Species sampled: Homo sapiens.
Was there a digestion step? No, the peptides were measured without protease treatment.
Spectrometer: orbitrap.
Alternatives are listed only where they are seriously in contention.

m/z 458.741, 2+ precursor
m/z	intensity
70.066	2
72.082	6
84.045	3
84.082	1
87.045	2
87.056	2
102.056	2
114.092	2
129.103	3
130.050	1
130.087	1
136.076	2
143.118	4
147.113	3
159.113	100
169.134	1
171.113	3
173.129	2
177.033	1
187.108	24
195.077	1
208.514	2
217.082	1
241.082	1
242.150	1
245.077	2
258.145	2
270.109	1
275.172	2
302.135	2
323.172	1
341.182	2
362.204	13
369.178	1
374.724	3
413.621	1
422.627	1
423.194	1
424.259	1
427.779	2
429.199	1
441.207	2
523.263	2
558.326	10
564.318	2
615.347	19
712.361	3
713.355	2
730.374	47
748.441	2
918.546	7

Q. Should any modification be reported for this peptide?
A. Modifications to report: none.

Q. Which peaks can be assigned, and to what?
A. 147.11 = y1 +K | 275.17 = y2 +Q | 362.20 = y3 +S | 558.33 = y5 +PV | 615.35 = y6 +G | 730.37 = y7 +D | 187.11 = b2 +SV | 302.14 = b3 +D | 129.10 = y1-H2O | 130.09 = y1-NH3 | 258.15 = y2-NH3 | 712.36 = y7-H2O | 713.36 = y7-NH3 | 159.11 = a2 | 270.11 = internal DGP | 341.18 = internal GPVS | 369.18 = internal VDGP | 70.07 = Imm-P | 72.08 = Imm-V | 84.05 = Imm-Q-NH3 | 84.08 = Imm-K-NH3

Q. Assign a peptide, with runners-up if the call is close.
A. SVDGPVSQK
P(correct): 99%

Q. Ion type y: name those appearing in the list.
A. y1, y2, y3, y5, y6 and y7.